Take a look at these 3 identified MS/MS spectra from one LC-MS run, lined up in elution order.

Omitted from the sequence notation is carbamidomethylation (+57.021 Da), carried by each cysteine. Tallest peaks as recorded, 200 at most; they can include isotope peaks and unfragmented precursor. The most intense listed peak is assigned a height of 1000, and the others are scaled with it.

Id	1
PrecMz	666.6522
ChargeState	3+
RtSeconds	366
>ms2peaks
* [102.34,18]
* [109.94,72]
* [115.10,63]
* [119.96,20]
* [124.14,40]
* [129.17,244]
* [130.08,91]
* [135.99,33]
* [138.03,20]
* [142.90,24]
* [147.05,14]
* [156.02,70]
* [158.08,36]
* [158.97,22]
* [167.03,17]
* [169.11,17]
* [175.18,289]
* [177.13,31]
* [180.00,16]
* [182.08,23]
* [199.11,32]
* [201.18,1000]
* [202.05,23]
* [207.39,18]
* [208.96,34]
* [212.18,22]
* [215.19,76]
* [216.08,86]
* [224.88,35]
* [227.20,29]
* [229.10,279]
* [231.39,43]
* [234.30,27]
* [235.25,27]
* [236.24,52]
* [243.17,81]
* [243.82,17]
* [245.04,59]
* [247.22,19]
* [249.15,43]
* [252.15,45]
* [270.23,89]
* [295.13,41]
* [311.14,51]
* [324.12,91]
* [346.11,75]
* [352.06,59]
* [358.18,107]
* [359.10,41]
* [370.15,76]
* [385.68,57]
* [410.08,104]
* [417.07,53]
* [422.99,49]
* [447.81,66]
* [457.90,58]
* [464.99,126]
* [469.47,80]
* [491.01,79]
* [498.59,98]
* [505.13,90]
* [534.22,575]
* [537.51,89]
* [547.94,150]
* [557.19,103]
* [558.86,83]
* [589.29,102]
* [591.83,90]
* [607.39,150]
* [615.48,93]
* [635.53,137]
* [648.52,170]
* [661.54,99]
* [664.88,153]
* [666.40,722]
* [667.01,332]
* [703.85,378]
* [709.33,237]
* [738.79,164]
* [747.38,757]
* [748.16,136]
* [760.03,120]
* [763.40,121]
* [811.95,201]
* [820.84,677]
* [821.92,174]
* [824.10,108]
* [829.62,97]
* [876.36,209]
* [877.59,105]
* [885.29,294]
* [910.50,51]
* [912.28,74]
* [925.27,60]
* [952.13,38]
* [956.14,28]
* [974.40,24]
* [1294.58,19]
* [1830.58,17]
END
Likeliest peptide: DLEFSHSDSRDQVIGHR
Probability: 0.99
Calculated mass: 1996.9351 Da
Bonds covered: 9 of 16
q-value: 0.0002
Marked peaks: 175.18 y1; 491.01 y8 2+; 534.22 y9 2+; 591.83 y10 2+; 635.53 y11 2+; 703.85 y12 2+; 747.38 y13 2+; 498.59 y13 3+; 820.84 y14 2+; 547.94 y14 3+; 885.29 y15 2+; 229.10 b2; 358.18 b3; 505.13 b4; 912.28 b16 2+; 158.08 y1-NH3; 295.13 y2-NH3; 811.95 y14-H2O 2+; 876.36 y15-H2O 2+; 201.18 a2; 709.33 y6 or b12 2+; 738.79 y13-NH3 2+ or y13-H2O 2+; 109.94 imm(H)

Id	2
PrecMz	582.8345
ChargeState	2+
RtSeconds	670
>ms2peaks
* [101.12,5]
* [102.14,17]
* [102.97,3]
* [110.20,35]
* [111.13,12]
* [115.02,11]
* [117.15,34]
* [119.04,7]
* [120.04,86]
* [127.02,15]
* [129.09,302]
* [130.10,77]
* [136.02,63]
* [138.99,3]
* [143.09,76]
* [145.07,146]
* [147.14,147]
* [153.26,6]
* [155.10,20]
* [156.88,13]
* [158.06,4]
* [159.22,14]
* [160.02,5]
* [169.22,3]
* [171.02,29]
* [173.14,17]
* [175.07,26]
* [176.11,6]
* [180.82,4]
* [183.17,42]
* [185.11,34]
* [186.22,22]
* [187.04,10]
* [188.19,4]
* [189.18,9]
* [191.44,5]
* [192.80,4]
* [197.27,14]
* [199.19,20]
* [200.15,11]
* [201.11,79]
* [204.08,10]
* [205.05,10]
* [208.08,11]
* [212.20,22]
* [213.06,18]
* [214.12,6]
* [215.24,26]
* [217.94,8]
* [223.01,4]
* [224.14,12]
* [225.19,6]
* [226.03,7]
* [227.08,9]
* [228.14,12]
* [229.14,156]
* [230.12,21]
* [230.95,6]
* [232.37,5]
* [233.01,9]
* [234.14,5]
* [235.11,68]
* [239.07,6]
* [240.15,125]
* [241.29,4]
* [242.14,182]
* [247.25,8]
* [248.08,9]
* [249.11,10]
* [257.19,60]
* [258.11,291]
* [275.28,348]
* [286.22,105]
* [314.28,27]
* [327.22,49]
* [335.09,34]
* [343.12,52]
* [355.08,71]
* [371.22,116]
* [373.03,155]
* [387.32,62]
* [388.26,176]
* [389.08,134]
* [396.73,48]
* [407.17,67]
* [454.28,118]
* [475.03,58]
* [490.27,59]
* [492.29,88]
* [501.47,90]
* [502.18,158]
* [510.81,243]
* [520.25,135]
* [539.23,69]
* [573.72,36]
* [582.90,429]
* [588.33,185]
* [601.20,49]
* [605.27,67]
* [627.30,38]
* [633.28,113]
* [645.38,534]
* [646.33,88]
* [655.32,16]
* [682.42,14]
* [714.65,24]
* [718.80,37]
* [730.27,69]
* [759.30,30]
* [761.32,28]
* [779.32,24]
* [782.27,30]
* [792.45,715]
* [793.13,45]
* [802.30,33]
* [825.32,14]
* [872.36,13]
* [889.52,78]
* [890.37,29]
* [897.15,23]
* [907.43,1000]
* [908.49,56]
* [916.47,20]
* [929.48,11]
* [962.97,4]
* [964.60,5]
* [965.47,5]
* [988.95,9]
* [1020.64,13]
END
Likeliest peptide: SGIDFGSLLKK
Probability: 0.99
Calculated mass: 1163.6550 Da
Bonds covered: 9 of 10
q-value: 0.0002
Marked peaks: 147.14 y1; 275.28 y2; 388.26 y3; 501.47 y4; 588.33 y5; 645.38 y6; 792.45 y7; 396.73 y7 2+; 907.43 y8; 454.28 y8 2+; 510.81 y9 2+; 145.07 b2; 258.11 b3; 373.03 b4; 520.25 b5; 129.09 y1-H2O; 257.19 y2-H2O; 371.22 y3-NH3; 627.30 y6-H2O; 889.52 y8-H2O; 240.15 b3-H2O; 355.08 b4-H2O; 502.18 b5-H2O; 759.30 b8-H2O; 117.15 a2; 120.04 imm(F); 646.33 y6 13C; 908.49 y8 13C

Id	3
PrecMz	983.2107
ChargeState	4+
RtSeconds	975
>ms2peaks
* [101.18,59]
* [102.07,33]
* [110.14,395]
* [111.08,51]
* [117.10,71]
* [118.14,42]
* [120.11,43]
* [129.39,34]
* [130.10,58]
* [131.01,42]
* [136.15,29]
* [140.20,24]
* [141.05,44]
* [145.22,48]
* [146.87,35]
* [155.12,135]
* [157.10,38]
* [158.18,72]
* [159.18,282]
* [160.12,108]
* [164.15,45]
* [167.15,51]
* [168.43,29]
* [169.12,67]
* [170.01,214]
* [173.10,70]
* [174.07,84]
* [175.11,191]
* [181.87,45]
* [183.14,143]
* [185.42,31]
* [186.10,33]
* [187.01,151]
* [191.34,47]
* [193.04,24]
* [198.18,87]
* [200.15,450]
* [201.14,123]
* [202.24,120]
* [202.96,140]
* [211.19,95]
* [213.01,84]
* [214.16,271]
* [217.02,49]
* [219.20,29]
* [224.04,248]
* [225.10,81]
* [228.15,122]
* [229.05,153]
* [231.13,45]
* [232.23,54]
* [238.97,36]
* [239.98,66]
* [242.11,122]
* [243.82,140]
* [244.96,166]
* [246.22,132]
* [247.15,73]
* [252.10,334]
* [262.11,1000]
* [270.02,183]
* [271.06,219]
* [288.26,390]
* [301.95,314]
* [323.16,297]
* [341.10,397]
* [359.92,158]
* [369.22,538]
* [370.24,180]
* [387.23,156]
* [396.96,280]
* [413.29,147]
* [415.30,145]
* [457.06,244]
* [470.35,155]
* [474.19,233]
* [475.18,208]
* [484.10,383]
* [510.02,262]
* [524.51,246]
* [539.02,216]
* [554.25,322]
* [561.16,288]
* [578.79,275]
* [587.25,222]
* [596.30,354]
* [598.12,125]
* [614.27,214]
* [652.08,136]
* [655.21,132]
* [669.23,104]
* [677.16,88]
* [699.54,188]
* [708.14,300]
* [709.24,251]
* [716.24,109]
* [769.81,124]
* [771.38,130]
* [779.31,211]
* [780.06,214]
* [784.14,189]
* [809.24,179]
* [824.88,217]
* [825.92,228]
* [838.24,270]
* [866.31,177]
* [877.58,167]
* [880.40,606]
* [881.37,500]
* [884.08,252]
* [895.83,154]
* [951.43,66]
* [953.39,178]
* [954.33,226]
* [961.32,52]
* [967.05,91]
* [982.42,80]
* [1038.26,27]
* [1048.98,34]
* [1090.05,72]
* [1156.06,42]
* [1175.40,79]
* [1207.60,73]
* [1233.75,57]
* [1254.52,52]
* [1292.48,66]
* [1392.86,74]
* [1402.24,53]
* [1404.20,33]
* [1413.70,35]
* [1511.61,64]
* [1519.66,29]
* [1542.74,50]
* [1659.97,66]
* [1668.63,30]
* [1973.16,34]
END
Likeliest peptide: EGTVNIWDLTTATLMHQIPCHSGIVCDTAFSPDSR
Probability: 0.99
Calculated mass: 3928.8182 Da
Bonds covered: 15 of 34
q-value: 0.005
Marked peaks: 175.11 y1; 262.11 y2; 474.19 y4; 561.16 y5; 708.14 y6; 779.31 y7; 880.40 y8; 1254.52 y11; 1511.61 y14; 824.88 y15 2+; 953.39 y17 2+; 187.01 b2; 288.26 b3; 387.23 b4; 614.27 b6; 157.10 y1-H2O; 169.12 b2-H2O; 270.02 b3-H2O; 369.22 b4-H2O; 484.10 b5-NH3; 596.30 b6-H2O; 110.14 imm(H); 120.11 imm(F); 159.18 imm(W); 370.24 b4-H2O 13C

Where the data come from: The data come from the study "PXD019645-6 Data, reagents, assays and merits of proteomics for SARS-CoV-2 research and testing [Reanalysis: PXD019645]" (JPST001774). The data also support Vero E6 genome annotation and spectral libraries for DIA and PRM assays of viral proteins. Cell line lysates digested to peptides, analysed on an Orbitrap Fusion Lumos; includes stable isotope labelled and PRM assays; these runs are reprocessed search results. The protease used was trypsin. Recorded on Orbitrap Fusion Lumos. Fragment m/z values are accurate only to about 0.5.